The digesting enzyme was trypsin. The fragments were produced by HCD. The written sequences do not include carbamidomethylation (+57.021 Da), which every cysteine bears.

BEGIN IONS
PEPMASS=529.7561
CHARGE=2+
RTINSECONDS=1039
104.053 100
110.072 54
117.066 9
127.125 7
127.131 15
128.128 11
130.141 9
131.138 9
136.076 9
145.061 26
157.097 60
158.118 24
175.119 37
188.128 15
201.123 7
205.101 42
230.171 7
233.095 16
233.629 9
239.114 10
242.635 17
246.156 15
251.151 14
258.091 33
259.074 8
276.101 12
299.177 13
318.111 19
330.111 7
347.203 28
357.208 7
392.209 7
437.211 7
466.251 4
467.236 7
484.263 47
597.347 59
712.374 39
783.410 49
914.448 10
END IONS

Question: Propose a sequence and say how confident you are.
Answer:
* [+43.0058]-TMADLHTAR (prob. 99%)

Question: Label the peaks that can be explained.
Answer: immonium M (104.053); immonium H (110.072); a1+ (117.066); b1+ (145.061); y1+ (175.119); y4-H2O++ (233.629); internal-HT (239.114); y4++ (242.635); y2+ (246.156); internal-LH (251.151); b2-H2O+ (258.091); b2+ (276.101); y5++ (299.177); internal-MAD (318.111); y3+ (347.203); y7++ (392.209); internal-ADLH (437.211); y4-H2O+ (466.251); y4-NH3+ (467.236); y4+ (484.263); y5+ (597.347); y6+ (712.374); y7+ (783.410); y8+ (914.448)

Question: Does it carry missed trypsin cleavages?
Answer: There are none.

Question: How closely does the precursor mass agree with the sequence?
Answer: The error is +0.2 ppm, given a calculated m/z of 529.7560.

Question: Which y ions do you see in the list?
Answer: y1, y2, y3, y4, y5, y6, y7 and y8.

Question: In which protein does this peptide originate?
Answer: Tax1-binding protein 1 (TAX1BP1, Q86VP1), residues 387 to 395.